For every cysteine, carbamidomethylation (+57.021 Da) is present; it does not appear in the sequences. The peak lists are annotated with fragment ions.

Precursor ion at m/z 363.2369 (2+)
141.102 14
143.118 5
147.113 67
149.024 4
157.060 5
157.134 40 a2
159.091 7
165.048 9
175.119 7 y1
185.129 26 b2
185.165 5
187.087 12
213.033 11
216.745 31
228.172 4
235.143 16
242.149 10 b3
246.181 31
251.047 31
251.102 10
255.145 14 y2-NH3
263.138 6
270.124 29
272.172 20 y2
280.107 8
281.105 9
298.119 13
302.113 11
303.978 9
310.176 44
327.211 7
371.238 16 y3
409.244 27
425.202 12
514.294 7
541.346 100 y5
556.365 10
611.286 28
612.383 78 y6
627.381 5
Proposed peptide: IAGIVPR
Conf.: very likely, 95%
Modifications: none; Calculated monoisotopic mass: 724.4596 Da; Precursor mass error: -0.4 ppm; Backbone bonds with an ion: 6 of 6; Observed mass: 724.459 Da

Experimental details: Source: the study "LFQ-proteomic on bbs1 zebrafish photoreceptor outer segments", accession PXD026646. Taxonomy: Danio rerio. Outer segments isolated from dissected retinae, sucrose gradient enrichment, iST kit digestion (trypsin), iRT spike-in; nanoLC C18 (M-Class) on Q Exactive HF-X, DDA top20 HCD, label-free quantification. The sample: material: photoreceptor outer segments (retina); genotype: bbs1 knockout; time: adult, 5 months; extract: sucrose gradient enriched outer segments. Protease used: trypsin. Spectra were acquired by HCD fragmentation.